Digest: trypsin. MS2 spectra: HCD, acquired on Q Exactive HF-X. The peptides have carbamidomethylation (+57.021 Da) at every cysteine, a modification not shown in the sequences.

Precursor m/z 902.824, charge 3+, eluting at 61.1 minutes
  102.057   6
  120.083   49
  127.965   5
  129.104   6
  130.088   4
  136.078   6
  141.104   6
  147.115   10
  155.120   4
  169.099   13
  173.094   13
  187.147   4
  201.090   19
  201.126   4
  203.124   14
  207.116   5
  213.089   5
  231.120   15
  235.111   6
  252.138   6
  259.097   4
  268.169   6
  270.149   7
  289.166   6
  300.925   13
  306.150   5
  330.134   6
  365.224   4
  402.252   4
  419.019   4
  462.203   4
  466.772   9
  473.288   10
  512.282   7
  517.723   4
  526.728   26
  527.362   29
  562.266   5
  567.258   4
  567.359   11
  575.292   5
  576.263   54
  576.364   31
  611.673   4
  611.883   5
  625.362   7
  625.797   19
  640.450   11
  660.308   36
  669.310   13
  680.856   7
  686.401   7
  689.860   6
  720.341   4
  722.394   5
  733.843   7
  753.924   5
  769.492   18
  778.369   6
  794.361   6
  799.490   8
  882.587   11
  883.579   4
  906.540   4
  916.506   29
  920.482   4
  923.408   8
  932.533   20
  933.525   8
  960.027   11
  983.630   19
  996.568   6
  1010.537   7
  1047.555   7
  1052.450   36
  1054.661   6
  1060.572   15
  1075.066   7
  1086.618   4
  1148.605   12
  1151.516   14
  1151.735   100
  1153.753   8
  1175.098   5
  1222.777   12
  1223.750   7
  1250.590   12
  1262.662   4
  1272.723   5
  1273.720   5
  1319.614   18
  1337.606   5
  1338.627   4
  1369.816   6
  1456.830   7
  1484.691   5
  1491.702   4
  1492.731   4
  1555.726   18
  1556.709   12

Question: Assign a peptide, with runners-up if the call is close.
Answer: RPEM[+15.9949]TYEEVVSFAPATIELPLAVK
Confidence in the match: very high, 99%
Competing matches: none found

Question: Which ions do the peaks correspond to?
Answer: 147.115 y1; 527.362 y5; 640.450 y6; 769.492 y7; 882.587 y8; 983.630 y9; 1054.661 y10; 576.364 y11^2; 611.883 y12^2; 1369.816 y13; 794.361 b6; 923.408 b7; 462.203 b7^2; 1052.450 b8; 526.728 b8^2; 1151.516 b9; 576.263 b9^2; 1250.590 b10; 625.797 b10^2; 1337.606 b11; 669.310 b11^2; 1484.691 b12; 1555.726 b13; 778.369 b13^2; 129.104 y1-H2O; 130.088 y1-NH3; 567.359 y11-H2O^2; 517.723 b8-H2O^2; 567.258 b9-H2O^2; 1319.614 b11-H2O; 660.308 b11-H2O^2; 733.843 b12-H2O^2; 141.104 int(AP-CO); 169.099 int(AP); 173.094 int(AT); 207.116 int(SF-CO); 235.111 int(SF); 252.138 int(PAT-H2O); 259.097 int(EE); 270.149 int(PAT); 306.150 int(SFA); 512.282 int(PATIE); 625.362 int(PATIEL); 102.057 Imm-E; 120.083 Imm-F; 136.078 Imm-Y

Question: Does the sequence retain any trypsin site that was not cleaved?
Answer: None present.